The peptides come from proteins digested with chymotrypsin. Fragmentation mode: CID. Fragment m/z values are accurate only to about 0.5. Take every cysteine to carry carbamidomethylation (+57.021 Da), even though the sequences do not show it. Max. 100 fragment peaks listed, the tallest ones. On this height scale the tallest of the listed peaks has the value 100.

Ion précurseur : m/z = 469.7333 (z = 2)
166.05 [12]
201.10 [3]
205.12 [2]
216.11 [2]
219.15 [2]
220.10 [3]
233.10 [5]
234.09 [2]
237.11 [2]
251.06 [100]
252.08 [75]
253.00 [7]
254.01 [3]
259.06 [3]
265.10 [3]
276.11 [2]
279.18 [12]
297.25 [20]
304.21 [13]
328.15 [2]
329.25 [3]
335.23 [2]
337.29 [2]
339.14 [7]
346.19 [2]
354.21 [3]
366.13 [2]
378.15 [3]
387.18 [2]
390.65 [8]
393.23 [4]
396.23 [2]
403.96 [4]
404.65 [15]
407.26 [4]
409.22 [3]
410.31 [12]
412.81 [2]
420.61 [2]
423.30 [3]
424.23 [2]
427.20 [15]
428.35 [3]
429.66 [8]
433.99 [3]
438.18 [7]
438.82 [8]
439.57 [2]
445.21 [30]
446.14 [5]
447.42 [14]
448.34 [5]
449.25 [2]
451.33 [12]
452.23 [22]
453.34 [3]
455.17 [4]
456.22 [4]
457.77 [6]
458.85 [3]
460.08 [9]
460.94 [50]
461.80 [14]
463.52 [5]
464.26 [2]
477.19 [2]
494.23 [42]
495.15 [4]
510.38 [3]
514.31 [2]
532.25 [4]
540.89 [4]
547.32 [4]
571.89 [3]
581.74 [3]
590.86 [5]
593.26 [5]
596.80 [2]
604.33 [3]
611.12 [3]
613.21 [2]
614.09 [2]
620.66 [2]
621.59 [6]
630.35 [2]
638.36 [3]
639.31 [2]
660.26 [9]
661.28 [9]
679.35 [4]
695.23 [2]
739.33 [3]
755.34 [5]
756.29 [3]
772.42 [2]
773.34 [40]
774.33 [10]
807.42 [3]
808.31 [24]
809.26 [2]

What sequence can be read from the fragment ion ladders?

Precursor m/z = 469.7333, charge = 2+, neutral mass = 937.452 Da.

y-ion ladder, read starting at the C-terminus, from H2O plus a proton (19.018):
y1 166.05: +147.03 = F
y2 279.18: +113.13 = L/I
y3 407.26: +128.08 = K/Q
y4 494.23: +86.97 = S
y5 593.26: +99.03 = V
What remains between the final y ion and the whole peptide (MH+)? 345.20 = a stretch of undetermined residues

b series, read from the N-terminus, beginning at a proton (1.007):
b ion 259.06: +258.05 = maybe E + E
b ion 346.19: +87.13 = S
b ion 445.21: +99.02 = V
b ion 532.25: +87.04 = S
b ion 660.26: +128.01 = K/Q
b ion 773.34: +113.08 = L/I
Last b ion to MH+ minus water: 147.11 = F

These singly charged ions give only part of the sequence: <gap 258.05>SVS(K/Q)LF. Leu and Ile weigh the same, so both are written L.

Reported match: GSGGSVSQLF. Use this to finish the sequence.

GSGG weighs 258.096, for the gap of 258.05.
Peptide mass: 937.451 Da (calculated).

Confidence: 99%
Annotation:
* 460.94 = parent-H2O++
* 494.23 = y4+
* 773.34 = b9+
* 445.21 = b6+
* 427.20 = b6-H2O+
* 166.05 = y1+
* 279.18 = y2+
* 774.33 = b9+ 13C
* 660.26 = b8+
* 446.14 = b6+ 13C
* 755.34 = b9-H2O+
* 593.26 = y5+
* 495.15 = y4+ 13C
* 532.25 = b7+
* 407.26 = y3+
* 428.35 = b6-H2O+ 13C
* 259.06 = b4+
* 346.19 = b5+
* 328.15 = b5-H2O+
* 477.19 = y4-NH3+